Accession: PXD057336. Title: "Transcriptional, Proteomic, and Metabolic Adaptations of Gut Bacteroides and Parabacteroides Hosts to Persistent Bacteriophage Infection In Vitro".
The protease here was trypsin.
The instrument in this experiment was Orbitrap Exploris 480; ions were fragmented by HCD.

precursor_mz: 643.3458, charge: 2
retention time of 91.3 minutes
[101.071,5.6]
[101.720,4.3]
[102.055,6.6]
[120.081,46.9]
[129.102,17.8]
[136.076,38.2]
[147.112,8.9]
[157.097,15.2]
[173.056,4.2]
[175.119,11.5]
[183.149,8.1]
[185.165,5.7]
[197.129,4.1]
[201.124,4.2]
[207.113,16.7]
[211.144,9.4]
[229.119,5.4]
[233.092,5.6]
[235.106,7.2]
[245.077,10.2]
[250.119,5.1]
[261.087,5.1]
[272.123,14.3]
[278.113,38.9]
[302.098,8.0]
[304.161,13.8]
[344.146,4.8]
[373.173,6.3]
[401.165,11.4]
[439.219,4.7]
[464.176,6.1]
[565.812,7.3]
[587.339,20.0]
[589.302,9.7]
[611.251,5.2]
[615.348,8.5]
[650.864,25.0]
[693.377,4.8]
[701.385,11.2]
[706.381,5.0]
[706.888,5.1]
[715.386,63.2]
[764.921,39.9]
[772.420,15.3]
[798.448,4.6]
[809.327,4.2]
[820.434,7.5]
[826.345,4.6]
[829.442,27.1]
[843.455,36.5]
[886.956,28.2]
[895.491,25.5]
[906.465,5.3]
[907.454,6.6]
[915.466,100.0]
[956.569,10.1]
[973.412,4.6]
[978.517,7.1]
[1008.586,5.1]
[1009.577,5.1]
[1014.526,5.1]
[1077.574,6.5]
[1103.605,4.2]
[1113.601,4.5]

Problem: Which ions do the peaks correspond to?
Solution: {"imm. E": 102.055, "imm. F": 120.081, "y1-H2O": 129.102, "imm. Y": 136.076, "y1": 147.112, "a2": 250.119, "b2-NH3": 261.087, "b2": 278.113, "y3": 439.219, "y6": 798.448, "y7": 895.491, "y8": 1008.586}

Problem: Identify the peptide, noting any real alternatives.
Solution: YNLPVFLYEK (99%)
Likely also present: AYNDFSQFIAANPTLEK, 3+, precursor 643.65. Ions: b2 235.106, b4 464.176, y5 587.339, b5 611.251, y6 701.385, y7 772.420, y8 843.455, b8 973.412, y10 1103.605